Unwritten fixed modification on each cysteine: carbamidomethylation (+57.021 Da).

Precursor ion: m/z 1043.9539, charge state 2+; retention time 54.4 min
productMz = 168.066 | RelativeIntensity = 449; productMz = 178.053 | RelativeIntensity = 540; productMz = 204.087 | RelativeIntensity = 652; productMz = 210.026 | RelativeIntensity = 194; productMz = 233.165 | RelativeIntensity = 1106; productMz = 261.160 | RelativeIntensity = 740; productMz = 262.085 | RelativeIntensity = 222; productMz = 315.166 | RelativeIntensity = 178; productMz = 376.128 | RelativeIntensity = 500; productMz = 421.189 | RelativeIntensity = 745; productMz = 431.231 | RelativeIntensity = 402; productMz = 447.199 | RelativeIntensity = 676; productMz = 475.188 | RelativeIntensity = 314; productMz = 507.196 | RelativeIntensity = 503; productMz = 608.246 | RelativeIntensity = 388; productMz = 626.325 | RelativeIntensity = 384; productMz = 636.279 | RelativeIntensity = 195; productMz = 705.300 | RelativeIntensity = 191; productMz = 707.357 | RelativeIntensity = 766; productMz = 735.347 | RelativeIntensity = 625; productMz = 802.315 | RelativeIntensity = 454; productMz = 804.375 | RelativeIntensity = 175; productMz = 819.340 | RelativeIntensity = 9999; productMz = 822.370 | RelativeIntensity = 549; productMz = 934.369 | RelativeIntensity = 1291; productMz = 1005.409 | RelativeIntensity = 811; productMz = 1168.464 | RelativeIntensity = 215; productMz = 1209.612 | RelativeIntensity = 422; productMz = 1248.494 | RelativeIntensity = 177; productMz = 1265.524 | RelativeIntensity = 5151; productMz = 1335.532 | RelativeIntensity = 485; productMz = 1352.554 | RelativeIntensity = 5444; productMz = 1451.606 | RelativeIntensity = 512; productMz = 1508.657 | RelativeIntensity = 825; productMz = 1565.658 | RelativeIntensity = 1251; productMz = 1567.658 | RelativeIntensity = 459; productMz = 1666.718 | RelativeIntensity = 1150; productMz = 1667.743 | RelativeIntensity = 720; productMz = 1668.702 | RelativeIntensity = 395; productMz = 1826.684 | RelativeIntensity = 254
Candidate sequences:
1. FLCTGGVSPYADPNTCRGD: high
PTMs: only the fixed ones
Chemical formula: C87H131N25O31S2
Mass error: +2.3 ppm
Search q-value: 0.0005
What each peak is: y4 at 507.196 | y5 at 608.246 | y7 at 819.340 | y8 at 934.369 | y9 at 1005.409 | y10 at 1168.464 | y11 at 1265.524 | y12 at 1352.554 | y13 at 1451.606 | y14 at 1508.657 | y15 at 1565.658 | y16 at 1666.718 | b2 at 261.160 | b3 at 421.189 | b6 at 636.279 | b7 at 735.347 | b8 at 822.370 | y7-17 at 802.315 | y11-17 at 1248.494 | y12-17 at 1335.532 | b8-18 at 804.375 | a2 at 233.165 | a7 at 707.357 | CT internal at 262.085 | TGGV internal at 315.166 | NTC internal at 376.128

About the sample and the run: The sample analysed here came from Homo sapiens. The sample: material: depleted plasma; treatment: adalimumab; clinical group: axial spondyloarthritis, non-responder. Proteins were cut into peptides with trypsin. The mass spectrometer used for acquisition was Q Exactive HF.